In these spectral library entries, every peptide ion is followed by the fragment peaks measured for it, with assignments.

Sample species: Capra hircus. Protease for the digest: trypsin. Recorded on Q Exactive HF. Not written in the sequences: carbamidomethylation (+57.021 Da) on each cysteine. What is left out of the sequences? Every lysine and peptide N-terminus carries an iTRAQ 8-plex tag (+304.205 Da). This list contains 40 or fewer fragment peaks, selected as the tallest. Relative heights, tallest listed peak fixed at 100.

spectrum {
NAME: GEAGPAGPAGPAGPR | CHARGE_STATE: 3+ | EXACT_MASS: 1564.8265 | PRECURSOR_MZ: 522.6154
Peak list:
110.071 17.7, 127.086 27.6, 141.104 26.3, 145.100 15.3, 147.109 14.8, 155.081 22.7
158.093 13.0 y1-NH3+, 169.097 11.2, 175.119 69.7 y1+, 201.182 37.9, 203.184 22.8, 219.193 22.8
221.195 13.4, 226.118 18.0 int(AGP), 305.209 16.4, 306.183 13.8, 307.186 15.7, 433.247 23.3
441.243 16.2, 490.272 26.6, 491.273 48.6 b2+, 497.285 20.4 y5+, 538.300 15.5, 554.305 38.4 y6+
555.321 22.6, 595.319 11.9, 601.321 16.8 b4-H2O+, 612.347 91.2, 619.332 90.3 b4+, 625.347 27.9 y7+
722.396 45.2 y8+, 723.387 21.6, 741.390 100.0, 779.414 31.1 y9+, 827.414 12.3, 844.440 15.7 b7+
850.451 15.0 y10+, 897.482 16.4, 899.487 23.4, 902.495 25.7
}
Estimated confidence: firm